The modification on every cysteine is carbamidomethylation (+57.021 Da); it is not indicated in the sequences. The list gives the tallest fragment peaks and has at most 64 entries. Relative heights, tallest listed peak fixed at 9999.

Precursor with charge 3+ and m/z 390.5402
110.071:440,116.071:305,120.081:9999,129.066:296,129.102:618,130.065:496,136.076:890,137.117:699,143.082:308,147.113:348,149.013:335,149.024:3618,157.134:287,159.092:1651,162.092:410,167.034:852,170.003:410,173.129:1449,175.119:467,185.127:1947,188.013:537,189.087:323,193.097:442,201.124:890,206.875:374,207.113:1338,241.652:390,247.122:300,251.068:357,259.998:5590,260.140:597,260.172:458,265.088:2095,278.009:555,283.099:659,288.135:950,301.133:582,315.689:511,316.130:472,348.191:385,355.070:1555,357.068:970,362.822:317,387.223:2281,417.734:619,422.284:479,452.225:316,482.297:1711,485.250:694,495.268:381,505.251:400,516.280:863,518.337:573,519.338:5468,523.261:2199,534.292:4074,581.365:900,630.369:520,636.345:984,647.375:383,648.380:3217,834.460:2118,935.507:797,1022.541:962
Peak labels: immonium F = 120.081 | immonium W = 159.092 | y1 = 185.127 | a2 = 207.113 | y4 2+ = 260.172 | y5-H2O 2+ = 315.689 | y6 2+ = 417.734 | y3 = 422.284 | y4 = 519.338 | y5-H2O = 630.369 | y5 = 648.380 | y6 = 834.460 | y7 = 935.507 | y8 = 1022.541
Proposed sequence: FSTWEPTK[+8.0142]R[+10.0083]
Estimated probability: 99%
Modified residues: a heavy SILAC label on K8 and a heavy SILAC label on R9 | Formula: C41[13C]12H78N8[15N]6O15 | Monoisotopic mass: 1168.5996 Da | Error: -0.7 ppm | Backbone bonds with an ion: 7 of 8 | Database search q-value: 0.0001 | Protein: Ubiquitin carboxyl-terminal hydrolase 22 (USP22, Q9UPT9) | Residues the ladder does not order: T7-K8

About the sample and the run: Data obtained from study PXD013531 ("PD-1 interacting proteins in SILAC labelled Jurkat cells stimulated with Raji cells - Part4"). The sample under study is from Homo sapiens. Conditions of this sample: strain: Jurkat T cells with heavy-labelled Raji B cells; material: PD-1-OST affinity-purified complexes from cell lysate; extract: Strep-Tactin affinity purification. The digesting enzyme was trypsin. The peptides were measured on Orbitrap Fusion Lumos. Processing: isotope clusters collapsed and converted to charge 1; other peaks left as measured.